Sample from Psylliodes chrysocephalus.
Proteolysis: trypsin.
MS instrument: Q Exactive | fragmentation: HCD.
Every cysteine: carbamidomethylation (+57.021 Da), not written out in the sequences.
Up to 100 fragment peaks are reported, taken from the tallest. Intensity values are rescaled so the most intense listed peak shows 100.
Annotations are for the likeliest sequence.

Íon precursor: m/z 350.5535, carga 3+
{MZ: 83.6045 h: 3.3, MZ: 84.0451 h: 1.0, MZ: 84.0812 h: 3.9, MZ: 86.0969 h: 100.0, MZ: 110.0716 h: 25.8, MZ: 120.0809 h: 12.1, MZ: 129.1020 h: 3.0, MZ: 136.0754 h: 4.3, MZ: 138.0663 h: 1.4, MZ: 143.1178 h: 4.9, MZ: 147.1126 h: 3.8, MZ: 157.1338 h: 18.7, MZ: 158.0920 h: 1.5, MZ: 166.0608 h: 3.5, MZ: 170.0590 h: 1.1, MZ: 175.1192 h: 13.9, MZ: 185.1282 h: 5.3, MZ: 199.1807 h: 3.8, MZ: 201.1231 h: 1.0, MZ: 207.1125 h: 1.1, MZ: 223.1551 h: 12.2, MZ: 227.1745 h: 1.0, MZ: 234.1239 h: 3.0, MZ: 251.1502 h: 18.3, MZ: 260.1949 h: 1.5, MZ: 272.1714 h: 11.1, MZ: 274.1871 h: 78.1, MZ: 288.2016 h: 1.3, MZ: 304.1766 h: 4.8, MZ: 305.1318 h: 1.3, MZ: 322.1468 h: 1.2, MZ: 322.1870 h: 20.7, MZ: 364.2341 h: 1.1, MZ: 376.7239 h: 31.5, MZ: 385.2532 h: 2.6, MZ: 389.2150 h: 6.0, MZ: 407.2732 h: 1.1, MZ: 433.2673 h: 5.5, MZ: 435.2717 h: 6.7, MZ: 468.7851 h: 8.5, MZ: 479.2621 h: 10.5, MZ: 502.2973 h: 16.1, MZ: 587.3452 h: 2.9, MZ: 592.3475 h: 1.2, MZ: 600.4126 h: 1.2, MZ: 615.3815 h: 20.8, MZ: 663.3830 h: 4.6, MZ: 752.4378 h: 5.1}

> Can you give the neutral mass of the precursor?
1048.639 Da, obtained as 3 × (m/z − 1.00728).

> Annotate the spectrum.
175.1192 (y(1)+), 274.1871 (y(2)+), 389.2150 (y(3)+), 502.2973 (y(4)+), 615.3815 (y(5)+), 752.4378 (y(6)+), 376.7239 (y(6)++), 433.2673 (y(7)++), 468.7851 (y(8)++), 185.1282 (b(2)+), 435.2717 (b(4)+), 158.0920 (y(1)-NH3+), 157.1338 (a(2)+), 407.2732 (a(4)+), 199.1807 (internal IL-CO), 223.1551 (internal LH-CO), 227.1745 (internal IL), 251.1502 (internal LH), 322.1870 (internal ALH), 364.2341 (internal LHI), 479.2621 (internal HILD), 86.0969 (immonium L/I), 110.0716 (immonium H)

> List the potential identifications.
LALHILDVR
Estimated probability: 99%

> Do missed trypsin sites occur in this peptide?
No site was missed.

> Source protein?
ribonuclease III (PSYICH_LOCUS11024, A0A9P0D668), residues 1605 to 1613.

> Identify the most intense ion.
At m/z 86.0969: immonium L/I, corresponding to the immonium ion of leucine or isoleucine.

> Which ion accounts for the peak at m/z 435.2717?
m/z 435.2717 is assigned as b(4)+, that is, the first 4 residues (LALH), charge 1+.